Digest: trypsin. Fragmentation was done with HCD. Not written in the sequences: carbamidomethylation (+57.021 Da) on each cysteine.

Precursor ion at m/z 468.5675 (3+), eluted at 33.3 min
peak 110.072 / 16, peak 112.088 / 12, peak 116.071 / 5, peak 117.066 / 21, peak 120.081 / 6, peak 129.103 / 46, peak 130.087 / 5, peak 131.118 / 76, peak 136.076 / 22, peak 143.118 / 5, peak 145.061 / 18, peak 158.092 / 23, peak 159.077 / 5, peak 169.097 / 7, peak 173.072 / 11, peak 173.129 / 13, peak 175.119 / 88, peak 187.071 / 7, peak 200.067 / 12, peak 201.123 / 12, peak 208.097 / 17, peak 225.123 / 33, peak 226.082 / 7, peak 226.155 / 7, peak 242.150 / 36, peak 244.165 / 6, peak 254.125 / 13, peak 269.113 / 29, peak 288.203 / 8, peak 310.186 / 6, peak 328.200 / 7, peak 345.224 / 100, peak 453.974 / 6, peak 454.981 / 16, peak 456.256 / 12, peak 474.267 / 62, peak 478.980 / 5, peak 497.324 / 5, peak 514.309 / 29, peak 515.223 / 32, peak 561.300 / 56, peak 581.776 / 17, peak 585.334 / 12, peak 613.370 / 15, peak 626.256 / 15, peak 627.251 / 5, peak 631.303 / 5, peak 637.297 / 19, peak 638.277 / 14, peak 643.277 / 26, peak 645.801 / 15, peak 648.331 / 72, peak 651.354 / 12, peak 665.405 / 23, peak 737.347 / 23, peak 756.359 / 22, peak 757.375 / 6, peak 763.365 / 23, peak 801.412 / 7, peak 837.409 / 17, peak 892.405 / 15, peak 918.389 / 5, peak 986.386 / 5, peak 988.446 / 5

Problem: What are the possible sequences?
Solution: LQNREDSSEGIR (confident)

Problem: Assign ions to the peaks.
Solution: y(1) (175.119), y(2) (288.203), y(3) (345.224), y(4) (474.267), y(5) (561.300), y(6) (648.331), y(7) (763.365), y(8) (892.405), y(10)++ (581.776), y(11)++ (645.801), b(2) (242.150), b(6) (756.359), y(1)-NH3 (158.092), y(4)-H2O (456.256), y(6)-NH3 (631.303), y(11)-NH3++ (637.297), b(2)-NH3 (225.123), a(3) (328.200), internal EG-CO (159.077), internal EG (187.071), internal NRED (515.223), Imm-R-NH3 (112.088)

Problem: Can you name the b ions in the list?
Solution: b2 and b6.

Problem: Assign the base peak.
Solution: m/z: 345.224 | Ion: y(3) | Description: the last 3 residues (GIR), charge 1+

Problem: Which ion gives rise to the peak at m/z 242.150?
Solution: m/z 242.150 corresponds to b(2), i.e. the first 2 residues (LQ), charge 1+.

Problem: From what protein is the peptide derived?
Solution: Citron Rho-interacting kinase (CIT, O14578), residues 676 to 687.